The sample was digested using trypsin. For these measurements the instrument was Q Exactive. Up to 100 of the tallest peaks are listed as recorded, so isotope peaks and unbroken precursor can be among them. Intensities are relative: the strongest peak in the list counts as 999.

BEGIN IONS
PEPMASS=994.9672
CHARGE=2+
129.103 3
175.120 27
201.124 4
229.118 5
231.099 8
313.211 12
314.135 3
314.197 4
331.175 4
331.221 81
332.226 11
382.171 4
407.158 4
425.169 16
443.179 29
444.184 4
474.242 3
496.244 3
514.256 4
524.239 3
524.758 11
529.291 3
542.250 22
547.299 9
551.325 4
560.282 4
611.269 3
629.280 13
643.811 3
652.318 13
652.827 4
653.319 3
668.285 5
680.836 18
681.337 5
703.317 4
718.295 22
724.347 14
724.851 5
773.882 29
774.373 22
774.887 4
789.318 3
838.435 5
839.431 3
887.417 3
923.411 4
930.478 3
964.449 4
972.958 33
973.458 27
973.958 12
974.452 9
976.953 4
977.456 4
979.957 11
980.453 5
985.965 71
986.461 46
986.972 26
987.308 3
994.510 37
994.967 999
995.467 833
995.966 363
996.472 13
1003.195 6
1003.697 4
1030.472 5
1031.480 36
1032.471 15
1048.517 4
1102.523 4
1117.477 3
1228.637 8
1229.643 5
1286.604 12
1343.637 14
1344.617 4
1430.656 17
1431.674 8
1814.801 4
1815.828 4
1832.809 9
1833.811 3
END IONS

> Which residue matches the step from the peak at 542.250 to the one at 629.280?
The distance between the peaks is 87.030, which fits the residue mass of serine (S), 87.032.

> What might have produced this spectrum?
[-17.0265]-QTTEVSGPSAPTSSETDRR
Probability: 0.99

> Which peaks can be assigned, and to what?
175.120 = y(1), 201.124 = internal-EV-CO, 229.118 = internal-EV, 231.099 = internal-TE, 313.211 = y(2)-H2O, 314.135 = b(3), 314.197 = y(2)-NH3, 331.221 = y(2), 332.226 = y(2) iso1, 425.169 = b(4)-H2O, 443.179 = b(4), 444.184 = b(4) iso1, 514.256 = a(5), 524.239 = b(5)-H2O, 524.758 = y(9)²⁺, 529.291 = y(4)-H2O, 542.250 = b(5), 547.299 = y(4), 560.282 = y(10)²⁺, 611.269 = b(6)-H2O, 629.280 = b(6), 643.811 = y(12)-NH3²⁺, 652.318 = y(12)²⁺, 668.285 = b(7)-H2O, 680.836 = y(13)²⁺, 681.337 = y(13)²⁺ iso1, 724.347 = y(14)²⁺, 724.851 = y(14)²⁺ iso1, 773.882 = y(15)²⁺, 923.411 = b(10)-H2O, 985.965 = parent-H2O²⁺, 986.461 = parent-H2O²⁺ iso1, 994.967 = parent²⁺, 995.467 = parent²⁺ iso1, 995.966 = parent²⁺ iso2, 996.472 = parent²⁺ iso3, 1031.480 = y(9)-NH3, 1048.517 = y(9), 1102.523 = y(10)-NH3, 1286.604 = y(12)-NH3, 1343.637 = y(13)-NH3, 1430.656 = y(14)-NH3, 1814.801 = b(18)

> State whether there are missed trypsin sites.
1, on the C-terminal side of R18.